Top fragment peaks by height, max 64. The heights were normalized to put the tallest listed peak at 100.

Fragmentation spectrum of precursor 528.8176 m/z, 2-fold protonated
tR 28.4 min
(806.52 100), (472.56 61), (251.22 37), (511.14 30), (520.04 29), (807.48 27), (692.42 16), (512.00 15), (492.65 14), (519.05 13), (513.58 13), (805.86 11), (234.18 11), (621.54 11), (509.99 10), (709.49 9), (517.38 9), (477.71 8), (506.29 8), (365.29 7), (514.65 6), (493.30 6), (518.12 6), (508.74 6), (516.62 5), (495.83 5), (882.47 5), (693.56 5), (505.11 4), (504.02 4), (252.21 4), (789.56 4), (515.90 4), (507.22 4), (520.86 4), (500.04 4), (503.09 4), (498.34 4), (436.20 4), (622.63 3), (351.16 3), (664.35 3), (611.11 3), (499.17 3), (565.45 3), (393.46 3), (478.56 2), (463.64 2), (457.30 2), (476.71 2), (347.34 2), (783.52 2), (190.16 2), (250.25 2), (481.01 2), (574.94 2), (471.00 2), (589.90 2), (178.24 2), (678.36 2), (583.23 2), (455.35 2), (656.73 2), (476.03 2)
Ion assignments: y7 806.52, y8^2+ 472.56, b2 251.22, precursor-H2O^2+ 520.04, y7 iso1 807.48, y6 692.42, b2-NH3 234.18, y5 621.54, b3 365.29, y6 iso1 693.56, y7-NH3 789.56, y5 iso1 622.63, b6 664.35, b5 565.45, y3 393.46
Best hit: IHNAEVLVR[Label:13C(6)]
Reliability: 99%
Calculated monoisotopic mass: 1055.6183 Da
Precursor mass error: +2.2 ppm
Matched intensity: 55%
Bond coverage: 6 of 8
Neutral mass: 1055.621 Da
Stretches of unproven order: L7-R9

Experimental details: The sample was taken from Saccharomyces cerevisiae. Experimental condition: run type: fraction series; material: mother cells; time: one synchronized cell cycle from virgin G1 cells; fraction: 15. Cleavage enzyme: trypsin. Data acquired on LTQ Orbitrap. The fragment scans are low resolution (about ±0.5 m/z).